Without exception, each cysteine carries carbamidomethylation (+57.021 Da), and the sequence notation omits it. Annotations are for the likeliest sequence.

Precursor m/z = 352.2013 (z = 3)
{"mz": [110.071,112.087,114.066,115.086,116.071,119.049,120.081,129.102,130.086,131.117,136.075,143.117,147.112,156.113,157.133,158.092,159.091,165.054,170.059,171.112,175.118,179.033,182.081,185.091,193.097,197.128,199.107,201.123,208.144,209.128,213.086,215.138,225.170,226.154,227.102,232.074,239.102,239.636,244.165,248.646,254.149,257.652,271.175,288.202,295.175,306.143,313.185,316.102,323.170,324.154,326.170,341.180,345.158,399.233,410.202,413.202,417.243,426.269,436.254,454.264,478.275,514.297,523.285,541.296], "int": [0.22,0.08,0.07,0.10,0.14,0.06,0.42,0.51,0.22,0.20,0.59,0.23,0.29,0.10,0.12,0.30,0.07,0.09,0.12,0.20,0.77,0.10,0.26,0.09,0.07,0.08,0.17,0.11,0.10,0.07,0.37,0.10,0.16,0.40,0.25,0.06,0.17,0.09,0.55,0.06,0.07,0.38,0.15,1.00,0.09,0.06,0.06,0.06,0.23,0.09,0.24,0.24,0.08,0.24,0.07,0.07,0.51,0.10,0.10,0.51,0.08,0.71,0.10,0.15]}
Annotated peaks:
ion	m/z
y1 +R	175.118
y2 +L	288.202
y3 +E	417.243
y3 2+	209.128
y4 +P	514.297
y4 2+	257.652
b2 +KP	226.154
b3 +D	341.180
b4 +L	454.264
b5 +S	541.296
y1-NH3	158.092
y2-NH3	271.175
y3-H2O	399.233
y4-H2O 2+	248.646
b2-H2O	208.144
b3-H2O	323.170
b3-NH3	324.154
b4-H2O	436.254
b5-H2O	523.285
a3	313.185
a4	426.269
int(SP)	185.091
int(PE-CO)	199.107
int(LS)	201.123
int(PD)	213.086
int(PE)	227.102
int(PDL)	326.170
int(PDLS)	413.202
imm R-NH3	112.087
Interpretation: KPDLSPELR
Probability: 99%
Competing matches: nothing close
Chemical formula: C46H79N13O15
Monoisotopic mass: 1053.5819 Da
Mass error: +0.2 ppm
Share of listed intensity explained: 57%
Cleavages seen: 7 of 8
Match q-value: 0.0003
Order not fixed by the main ion series: K1-P2

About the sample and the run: The sample was prepared from Rattus norvegicus. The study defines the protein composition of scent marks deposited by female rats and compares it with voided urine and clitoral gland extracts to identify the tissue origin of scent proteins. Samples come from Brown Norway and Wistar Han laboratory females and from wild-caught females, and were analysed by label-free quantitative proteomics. The sample: method: nanoLC-MS/MS, data-dependent acquisition, label-free. Proteins were subjected to digestion with trypsin.